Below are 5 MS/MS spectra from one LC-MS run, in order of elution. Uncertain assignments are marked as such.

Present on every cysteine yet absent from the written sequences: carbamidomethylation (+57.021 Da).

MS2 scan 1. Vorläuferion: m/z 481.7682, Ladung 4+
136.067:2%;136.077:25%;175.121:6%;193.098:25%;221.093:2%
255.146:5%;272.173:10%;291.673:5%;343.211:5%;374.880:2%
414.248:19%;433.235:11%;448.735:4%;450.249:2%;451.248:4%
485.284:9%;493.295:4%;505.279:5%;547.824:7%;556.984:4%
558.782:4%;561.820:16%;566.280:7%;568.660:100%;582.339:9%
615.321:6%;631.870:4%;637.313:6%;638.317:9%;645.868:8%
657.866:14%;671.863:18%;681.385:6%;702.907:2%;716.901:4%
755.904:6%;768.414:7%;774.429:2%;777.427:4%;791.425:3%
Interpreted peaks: y1 = 175.12, y2 = 272.17, y3 = 343.21, y4 = 414.25, y5 = 485.28, y6 = 582.34, y6++ = 291.67, y13+++ = 493.30, y15+++ = 568.66, b2 = 221.09, b9++ = 558.78, b10++ = 615.32, b11++ = 671.86, b13++ = 755.90, b14++ = 791.43, y2-NH3 = 255.15, y12-NH3++ = 681.39, a2 = 193.10, Y immonium = 136.08
Best match: GYPEVERRELLPAAAPR (99%)

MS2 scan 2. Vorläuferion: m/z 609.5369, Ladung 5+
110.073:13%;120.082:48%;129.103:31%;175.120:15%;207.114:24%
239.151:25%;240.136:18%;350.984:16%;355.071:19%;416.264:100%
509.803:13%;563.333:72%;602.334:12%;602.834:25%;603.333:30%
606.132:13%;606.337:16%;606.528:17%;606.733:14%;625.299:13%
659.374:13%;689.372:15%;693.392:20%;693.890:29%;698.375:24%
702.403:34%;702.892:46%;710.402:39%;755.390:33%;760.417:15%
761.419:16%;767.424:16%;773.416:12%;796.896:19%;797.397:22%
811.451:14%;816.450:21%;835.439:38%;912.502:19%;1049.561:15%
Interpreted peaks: y1 = 175.12, y4 = 416.26, y5 = 563.33, y6 = 710.40, y7 = 811.45, y8 = 912.50, y9 = 1049.56, y12++ = 698.38, y13++ = 755.39, y22+++ = 835.44, b2-H2O = 239.15, b2-NH3 = 240.14, b9-NH3++ = 509.80, b11-H2O++ = 602.33, b11-NH3++ = 602.83, b12-NH3++ = 659.37, b13-H2O++ = 702.40, b13-NH3++ = 702.89, b15-NH3++ = 816.45, precursor-NH3^5 = 606.13, H immonium = 110.07, F immonium = 120.08, b11-NH3++ isotope = 603.33, precursor-NH3^5 isotope = 606.34
Best match: QKIAVKMVHADISINMSKHTTFFGAIR (90%)

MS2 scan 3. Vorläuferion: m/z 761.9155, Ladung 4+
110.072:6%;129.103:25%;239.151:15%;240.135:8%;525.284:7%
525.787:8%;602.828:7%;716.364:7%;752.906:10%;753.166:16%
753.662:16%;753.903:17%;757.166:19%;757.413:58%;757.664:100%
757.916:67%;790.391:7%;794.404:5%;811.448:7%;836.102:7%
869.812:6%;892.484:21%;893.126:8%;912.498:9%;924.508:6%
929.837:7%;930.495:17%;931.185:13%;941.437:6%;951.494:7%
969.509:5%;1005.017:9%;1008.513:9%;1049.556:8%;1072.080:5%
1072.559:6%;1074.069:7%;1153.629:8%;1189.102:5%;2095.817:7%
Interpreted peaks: y7 = 811.45, y8 = 912.50, y9 = 1049.56, y9++ = 525.28, y17++ = 969.51, y18++ = 1005.02, y25+++ = 929.84, b2-H2O = 239.15, b2-NH3 = 240.14, b11-NH3++ = 602.83, precursor-H2O++++ = 757.17, precursor-NH3++++ = 757.41, H immonium = 110.07, y9++ isotope = 525.79, precursor-NH3++++ isotope = 757.66, precursor-NH3++++ 2nd isotope = 757.92
Best match: QKIAVKMVHADISINMSKHTTFFGAIR picked at isotope +1 (40%); or QKIAVKMVHADISIN[Deamidated]MSKHTTFFGAIR (10%); or Q[Deamidated]KIAVKMVHADISINMSKHTTFFGAIR (10%)

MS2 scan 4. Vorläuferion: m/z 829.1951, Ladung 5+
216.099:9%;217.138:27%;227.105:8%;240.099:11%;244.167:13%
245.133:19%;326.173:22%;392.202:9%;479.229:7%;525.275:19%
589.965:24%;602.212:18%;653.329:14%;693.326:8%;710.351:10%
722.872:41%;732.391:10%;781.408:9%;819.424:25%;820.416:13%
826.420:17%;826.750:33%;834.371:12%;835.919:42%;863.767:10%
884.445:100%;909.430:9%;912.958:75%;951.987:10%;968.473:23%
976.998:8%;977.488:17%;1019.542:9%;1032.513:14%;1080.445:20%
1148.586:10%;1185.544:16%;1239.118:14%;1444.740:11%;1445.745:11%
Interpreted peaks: y2 = 244.17, y7 = 732.39, y8 = 819.42, y10 = 1019.54, y11 = 1148.59, y14 = 1444.74, y14++ = 722.87, y16++ = 835.92, y17++ = 884.45, y17+++ = 589.97, y18++ = 912.96, y19++ = 977.00, y24++ = 1239.12, y24+++ = 826.42, b2 = 245.13, b3 = 392.20, b4 = 479.23, b7 = 834.37, b9 = 1080.45, y19-NH3++ = 968.47, y20-NH3++ = 1032.51, a2 = 217.14, int SQ = 216.10, int PE = 227.11, int PLD = 326.17, int PEEMD = 602.21, int PLDAQQ = 653.33, y24+++ isotope = 826.75, y14 isotope = 1445.75
Best match: MLFSPEEMDLSQEQPLDAQQGPPEPAQESLSGSESKPK (90%)

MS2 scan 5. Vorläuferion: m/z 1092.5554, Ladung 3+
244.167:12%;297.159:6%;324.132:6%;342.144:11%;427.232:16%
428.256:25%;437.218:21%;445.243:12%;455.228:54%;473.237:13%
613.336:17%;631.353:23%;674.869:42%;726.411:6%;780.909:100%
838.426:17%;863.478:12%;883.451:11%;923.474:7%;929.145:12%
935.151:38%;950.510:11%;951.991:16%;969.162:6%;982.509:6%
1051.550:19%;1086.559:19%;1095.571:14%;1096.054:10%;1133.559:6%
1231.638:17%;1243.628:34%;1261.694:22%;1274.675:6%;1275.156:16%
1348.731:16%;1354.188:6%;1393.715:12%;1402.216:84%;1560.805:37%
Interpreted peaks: y2 = 244.17, y4 = 428.26, y6 = 613.34, y7 = 726.41, y8 = 863.48, y9 = 950.51, y10 = 1051.55, y12 = 1261.69, y12++ = 631.35, y13 = 1348.73, y13++ = 674.87, y15 = 1560.81, y15++ = 780.91, y16++ = 838.43, y18++ = 923.47, y19++ = 951.99, y22++ = 1095.57, y29++ = 1402.22, b6 = 473.24, b13 = 1086.56, y29-NH3++ = 1393.72, b4-H2O = 297.16, b6-H2O = 455.23, a6 = 445.24
Best match: LGGSGTPGTSGTLSSLGGLDPDSPITSHLGQPSPK (90%)

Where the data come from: Taxonomy: Homo sapiens. Digestion protease: trypsin. Which fragmentation method? HCD.